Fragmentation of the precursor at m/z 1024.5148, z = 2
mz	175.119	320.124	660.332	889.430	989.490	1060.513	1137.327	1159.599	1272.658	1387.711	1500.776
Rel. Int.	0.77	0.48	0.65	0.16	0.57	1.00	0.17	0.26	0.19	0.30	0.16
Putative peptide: GDFVELDLVATIDGAEIDR, firm
Modifications: none | Elemental formula: C89H142N22O33 | Explained intensity: 71% | Bond coverage: 7 of 18 | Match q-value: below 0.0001 | Neutral mass: 2047.015 Da
Peak assignments: y1 at 175.119, y6 at 660.332, y9 at 989.490, b3 at 320.124, y13 at 1387.711, y11 at 1159.599, b8 at 889.430, y14 at 1500.776

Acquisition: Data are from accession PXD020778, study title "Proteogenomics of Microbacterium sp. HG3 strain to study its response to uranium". In terms of species, the sample is from Microbacterium sp. Sample conditions: strain: HG3. Digestion of the proteins employed trypsin. Instrument of acquisition: Q Exactive HF.